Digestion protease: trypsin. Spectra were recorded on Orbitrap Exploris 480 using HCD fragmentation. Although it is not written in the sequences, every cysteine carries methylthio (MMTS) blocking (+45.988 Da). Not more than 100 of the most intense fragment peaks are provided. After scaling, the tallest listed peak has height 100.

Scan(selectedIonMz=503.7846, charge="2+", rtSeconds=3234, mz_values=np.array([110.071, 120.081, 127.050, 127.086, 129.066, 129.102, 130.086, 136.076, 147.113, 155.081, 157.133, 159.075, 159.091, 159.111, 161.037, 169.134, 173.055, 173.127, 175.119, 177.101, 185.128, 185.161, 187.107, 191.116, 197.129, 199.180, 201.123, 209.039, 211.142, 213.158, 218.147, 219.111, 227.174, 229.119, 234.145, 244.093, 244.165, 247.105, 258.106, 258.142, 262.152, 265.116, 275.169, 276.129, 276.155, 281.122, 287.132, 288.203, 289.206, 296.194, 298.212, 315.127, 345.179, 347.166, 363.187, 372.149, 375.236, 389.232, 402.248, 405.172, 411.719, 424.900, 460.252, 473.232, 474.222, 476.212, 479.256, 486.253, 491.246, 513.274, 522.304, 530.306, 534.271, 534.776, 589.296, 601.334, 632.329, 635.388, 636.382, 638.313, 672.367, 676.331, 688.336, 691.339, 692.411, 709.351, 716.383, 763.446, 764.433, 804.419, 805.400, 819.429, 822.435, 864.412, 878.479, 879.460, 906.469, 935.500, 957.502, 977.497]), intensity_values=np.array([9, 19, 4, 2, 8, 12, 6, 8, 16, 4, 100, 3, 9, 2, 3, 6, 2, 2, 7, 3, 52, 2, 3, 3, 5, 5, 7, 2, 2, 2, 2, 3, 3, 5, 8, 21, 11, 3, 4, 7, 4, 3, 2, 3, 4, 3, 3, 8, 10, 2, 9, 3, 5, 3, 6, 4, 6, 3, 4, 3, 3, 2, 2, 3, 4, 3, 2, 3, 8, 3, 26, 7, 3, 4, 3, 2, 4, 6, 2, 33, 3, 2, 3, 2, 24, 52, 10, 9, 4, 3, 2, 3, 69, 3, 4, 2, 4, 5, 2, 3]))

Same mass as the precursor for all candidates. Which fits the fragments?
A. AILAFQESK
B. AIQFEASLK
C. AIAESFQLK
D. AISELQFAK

The answer is A. Count of matched b and y ions: 10 for A, 6 for B, 4 for C and 5 for D.

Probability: 0.99
Fragment assignments: y1 (147.11) | y2 (234.15) | y3 (363.19) | y4 (491.25) | y5 (638.31) | y6 (709.35) | y7 (822.44) | y7^2+ (411.72) | b2 (185.13) | b3 (298.21) | y1-H2O (129.10) | y1-NH3 (130.09) | y3-H2O (345.18) | y4-H2O (473.23) | y4-NH3 (474.22) | y6-H2O (691.34) | y7-H2O (804.42) | a2 (157.13) | internal AF-CO (191.12) | internal IL-CO (199.18) | internal AF (219.11) | internal IL (227.17) | internal QE (258.11) | internal LAFQ (460.25) | internal AFQE (476.21) | imm F (120.08)